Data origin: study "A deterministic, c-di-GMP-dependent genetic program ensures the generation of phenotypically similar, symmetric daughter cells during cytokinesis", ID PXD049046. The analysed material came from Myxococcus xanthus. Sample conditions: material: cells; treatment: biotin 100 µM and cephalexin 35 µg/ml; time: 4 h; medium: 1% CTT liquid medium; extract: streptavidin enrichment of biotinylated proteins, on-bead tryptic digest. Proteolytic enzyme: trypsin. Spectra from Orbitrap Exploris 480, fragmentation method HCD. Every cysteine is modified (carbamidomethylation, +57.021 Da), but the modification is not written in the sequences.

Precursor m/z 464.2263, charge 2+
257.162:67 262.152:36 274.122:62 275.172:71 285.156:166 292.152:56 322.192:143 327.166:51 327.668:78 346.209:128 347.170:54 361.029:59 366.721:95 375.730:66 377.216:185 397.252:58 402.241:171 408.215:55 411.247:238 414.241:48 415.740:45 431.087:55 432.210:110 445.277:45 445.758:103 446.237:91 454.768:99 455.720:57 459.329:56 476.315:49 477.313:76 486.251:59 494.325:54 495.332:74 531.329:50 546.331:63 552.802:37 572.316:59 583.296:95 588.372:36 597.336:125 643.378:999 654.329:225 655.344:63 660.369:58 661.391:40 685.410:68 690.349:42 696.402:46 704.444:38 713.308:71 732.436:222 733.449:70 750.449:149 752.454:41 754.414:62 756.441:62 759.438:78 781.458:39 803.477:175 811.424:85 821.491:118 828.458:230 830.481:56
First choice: CIAHVGDR - 90%
Modifications: only the fixed ones
Formula: C37H62N14O12S
Theoretical neutral mass: 926.4392 Da
Precursor error: -1.3 ppm
Matched intensity: 11%
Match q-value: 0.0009
Explained peaks: b2 274.122, y5^2+ 292.152, y6^2+ 327.668, y3 347.170, y4 446.237, p-NH3^2+ 455.720, y5 583.296, y6 654.329
Probable second peptide in the scan: VGQPTVAGAK, 2+, precursor 464.27. Ions: y3 275.172, b3 285.156, y4 346.209, y5 445.277, y7 643.378, y9 828.458